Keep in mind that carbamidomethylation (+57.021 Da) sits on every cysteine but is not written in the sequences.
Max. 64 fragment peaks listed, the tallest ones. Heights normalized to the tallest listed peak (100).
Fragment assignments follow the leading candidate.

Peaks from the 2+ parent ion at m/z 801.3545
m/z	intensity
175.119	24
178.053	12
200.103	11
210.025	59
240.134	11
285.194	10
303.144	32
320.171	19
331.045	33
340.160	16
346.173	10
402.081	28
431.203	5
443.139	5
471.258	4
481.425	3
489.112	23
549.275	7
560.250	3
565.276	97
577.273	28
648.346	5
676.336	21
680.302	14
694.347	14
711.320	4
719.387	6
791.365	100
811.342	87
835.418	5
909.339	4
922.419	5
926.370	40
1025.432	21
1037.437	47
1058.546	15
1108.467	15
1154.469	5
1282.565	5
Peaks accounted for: 175.12: y1, 303.14: b2-NH3, 320.17: b2, 346.17: y3-NH3, 431.20: b3-NH3, 549.28: a4, 560.25: b4-NH3, 565.28: y5, 577.27: b4, 648.35: a5, 676.34: b5, 680.30: y6, 711.32: y12-NH3 2+, 791.37: b6, 811.34: y7, 909.34: y8-NH3, 922.42: b7, 926.37: y8, 1025.43: y9, 1037.44: b8, 1108.47: b9, 1154.47: y10
Call: YRQEVN(deam)MDAMSTR, near certain, 99%
Modified residues: deamidation on N6; Calculated mass: 1600.6974 Da; Mass error: -1.8 ppm; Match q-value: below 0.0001; Measured neutral mass: 1600.694 Da; Order not shown by the fragments: Y1-R2, M10-T12

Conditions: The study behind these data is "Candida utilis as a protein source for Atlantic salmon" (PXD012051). Source species: Salmo salar. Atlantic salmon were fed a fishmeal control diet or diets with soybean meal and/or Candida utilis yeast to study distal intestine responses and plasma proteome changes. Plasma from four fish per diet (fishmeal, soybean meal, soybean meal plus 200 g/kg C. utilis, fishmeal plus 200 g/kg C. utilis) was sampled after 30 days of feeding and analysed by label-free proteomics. Experimental condition: material: blood plasma. Digest: trypsin. These spectra were measured on Q Exactive.